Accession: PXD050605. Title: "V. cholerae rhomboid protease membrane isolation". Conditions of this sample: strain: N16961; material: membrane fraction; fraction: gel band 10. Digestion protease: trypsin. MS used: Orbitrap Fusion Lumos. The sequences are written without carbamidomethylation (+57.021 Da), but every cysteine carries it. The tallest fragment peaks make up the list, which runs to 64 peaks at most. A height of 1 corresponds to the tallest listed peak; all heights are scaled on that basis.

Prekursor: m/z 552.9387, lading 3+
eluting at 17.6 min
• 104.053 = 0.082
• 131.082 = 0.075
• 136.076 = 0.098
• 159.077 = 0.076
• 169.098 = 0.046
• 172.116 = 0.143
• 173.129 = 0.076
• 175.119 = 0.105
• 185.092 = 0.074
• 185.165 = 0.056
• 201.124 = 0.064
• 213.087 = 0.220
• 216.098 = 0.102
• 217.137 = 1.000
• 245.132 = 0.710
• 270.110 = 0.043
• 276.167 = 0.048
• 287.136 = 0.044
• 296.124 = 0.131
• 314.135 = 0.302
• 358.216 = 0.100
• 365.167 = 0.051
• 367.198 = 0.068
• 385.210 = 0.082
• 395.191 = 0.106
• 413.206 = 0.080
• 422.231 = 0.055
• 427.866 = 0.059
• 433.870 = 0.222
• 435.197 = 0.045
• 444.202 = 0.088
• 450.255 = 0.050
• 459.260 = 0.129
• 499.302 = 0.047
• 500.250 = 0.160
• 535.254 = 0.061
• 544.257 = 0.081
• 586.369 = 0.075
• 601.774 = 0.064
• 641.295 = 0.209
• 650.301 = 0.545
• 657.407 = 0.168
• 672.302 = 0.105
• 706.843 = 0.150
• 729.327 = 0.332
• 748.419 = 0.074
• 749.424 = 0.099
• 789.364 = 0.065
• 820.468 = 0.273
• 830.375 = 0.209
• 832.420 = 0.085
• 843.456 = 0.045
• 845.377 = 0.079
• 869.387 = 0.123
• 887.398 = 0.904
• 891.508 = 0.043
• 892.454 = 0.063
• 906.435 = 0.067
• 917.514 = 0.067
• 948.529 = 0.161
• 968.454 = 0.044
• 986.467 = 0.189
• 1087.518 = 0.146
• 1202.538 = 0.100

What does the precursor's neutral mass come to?
Take the m/z, subtract 1.00728, multiply what remains by 3, and you get 1655.794 Da.

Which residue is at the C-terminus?
Arginine, written R.

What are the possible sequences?
MLLPDTVGTGGDSHTR
Confidence: 0.99

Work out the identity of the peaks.
175.119 y1
276.167 y2
672.302 y6
729.327 y7
365.167 y7++
830.375 y8
887.398 y9
444.202 y9++
986.467 y10
1087.518 y11
544.257 y11++
1202.538 y12
601.774 y12++
650.301 y13++
433.870 y13+++
706.843 y14++
245.132 b2
358.216 b3
869.387 y9-H2O
435.197 y9-H2O++
968.454 y10-H2O
535.254 y11-H2O++
641.295 y13-H2O++
217.137 a2
173.129 internal TV-CO
185.092 internal PD-CO
201.124 internal TV
213.087 internal PD
296.124 internal PDT-H2O
314.135 internal PDT
413.206 internal PDTV
104.053 immonium M
Likely co-fragmented peptide: SAGAYAQLVAR, 2+, precursor 553.80. Ions: b2 159.077, b3 216.098, b4 287.136, y5 586.369, y6 657.407, y7 820.468, y8 891.508, y9 948.529